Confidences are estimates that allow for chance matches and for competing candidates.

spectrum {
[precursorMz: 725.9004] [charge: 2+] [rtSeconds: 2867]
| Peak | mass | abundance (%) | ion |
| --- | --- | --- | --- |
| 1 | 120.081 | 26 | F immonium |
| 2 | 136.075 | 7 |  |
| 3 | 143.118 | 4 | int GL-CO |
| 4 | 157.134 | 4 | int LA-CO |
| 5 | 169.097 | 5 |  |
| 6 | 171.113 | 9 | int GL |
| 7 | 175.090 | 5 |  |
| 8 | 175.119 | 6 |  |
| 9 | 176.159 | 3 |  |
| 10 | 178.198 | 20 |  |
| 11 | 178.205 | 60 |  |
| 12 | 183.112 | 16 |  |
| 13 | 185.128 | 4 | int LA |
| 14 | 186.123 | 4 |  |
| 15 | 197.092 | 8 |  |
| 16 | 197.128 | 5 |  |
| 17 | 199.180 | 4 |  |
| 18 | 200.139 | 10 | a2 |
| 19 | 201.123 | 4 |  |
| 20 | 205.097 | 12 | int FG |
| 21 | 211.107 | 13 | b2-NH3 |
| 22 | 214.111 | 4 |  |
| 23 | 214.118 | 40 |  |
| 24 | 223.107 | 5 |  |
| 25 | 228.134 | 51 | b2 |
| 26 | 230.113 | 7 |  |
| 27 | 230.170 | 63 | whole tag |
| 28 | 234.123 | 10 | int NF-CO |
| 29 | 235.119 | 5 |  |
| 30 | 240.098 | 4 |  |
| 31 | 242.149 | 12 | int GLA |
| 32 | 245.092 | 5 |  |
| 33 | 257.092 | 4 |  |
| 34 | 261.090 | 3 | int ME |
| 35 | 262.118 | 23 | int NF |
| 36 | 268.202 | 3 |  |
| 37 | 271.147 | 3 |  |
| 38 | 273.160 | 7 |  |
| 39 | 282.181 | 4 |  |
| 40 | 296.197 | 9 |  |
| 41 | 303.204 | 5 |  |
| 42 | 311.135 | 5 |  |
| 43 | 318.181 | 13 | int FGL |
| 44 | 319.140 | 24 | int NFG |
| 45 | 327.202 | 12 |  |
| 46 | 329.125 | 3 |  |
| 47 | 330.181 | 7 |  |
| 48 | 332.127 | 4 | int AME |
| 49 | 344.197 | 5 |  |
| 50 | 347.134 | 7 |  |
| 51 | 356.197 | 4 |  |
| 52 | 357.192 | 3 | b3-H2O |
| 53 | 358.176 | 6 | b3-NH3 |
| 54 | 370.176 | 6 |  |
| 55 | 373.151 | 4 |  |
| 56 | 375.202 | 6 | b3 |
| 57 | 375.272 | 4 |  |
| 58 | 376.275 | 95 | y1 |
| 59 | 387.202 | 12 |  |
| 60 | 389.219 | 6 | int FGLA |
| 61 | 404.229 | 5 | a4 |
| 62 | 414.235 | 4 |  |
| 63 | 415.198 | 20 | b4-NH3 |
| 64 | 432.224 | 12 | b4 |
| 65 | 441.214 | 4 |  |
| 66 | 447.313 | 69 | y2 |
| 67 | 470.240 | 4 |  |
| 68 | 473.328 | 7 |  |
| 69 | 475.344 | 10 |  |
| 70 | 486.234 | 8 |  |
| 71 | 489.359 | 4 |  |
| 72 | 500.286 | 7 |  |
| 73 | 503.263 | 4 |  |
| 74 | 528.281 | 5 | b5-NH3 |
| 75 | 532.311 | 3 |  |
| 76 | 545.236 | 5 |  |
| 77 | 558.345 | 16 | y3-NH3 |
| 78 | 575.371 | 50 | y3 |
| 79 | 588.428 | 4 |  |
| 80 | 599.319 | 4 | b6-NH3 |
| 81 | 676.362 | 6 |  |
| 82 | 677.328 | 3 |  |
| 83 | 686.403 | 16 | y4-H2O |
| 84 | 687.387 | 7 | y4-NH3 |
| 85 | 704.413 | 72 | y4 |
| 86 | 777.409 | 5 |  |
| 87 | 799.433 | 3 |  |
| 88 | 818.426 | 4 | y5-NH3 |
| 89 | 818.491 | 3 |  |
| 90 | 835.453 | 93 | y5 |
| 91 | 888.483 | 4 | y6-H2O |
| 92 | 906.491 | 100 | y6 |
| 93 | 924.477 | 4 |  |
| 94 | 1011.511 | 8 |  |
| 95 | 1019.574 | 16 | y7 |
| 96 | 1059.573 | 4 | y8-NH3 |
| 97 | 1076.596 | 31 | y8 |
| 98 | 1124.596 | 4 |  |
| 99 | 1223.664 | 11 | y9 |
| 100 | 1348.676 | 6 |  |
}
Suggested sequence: LNFGLAMEQAK(+229.16)
Estimated confidence: 0.99
Precursor error: +0.7 ppm; Matched intensity: 69%; Bond coverage: 9 of 10; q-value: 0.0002; Protein: Triokinase/FMN cyclase (Tkfc, Q8VC30); Organism: Mus musculus; Order not shown by the fragments: L1-N2

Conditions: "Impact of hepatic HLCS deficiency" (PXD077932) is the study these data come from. The sample comes from Mus musculus. The sample: run type: fraction series; material: liver; genotype: Hlcs floxed; time: 24 h fasted; tmt mix: eGFP-injected control and iCre-injected Hlcs liver knockout; fraction: 2. Enzymatic digestion was performed using trypsin. Acquisition details: instrument Orbitrap Fusion Lumos, fragmentation HCD.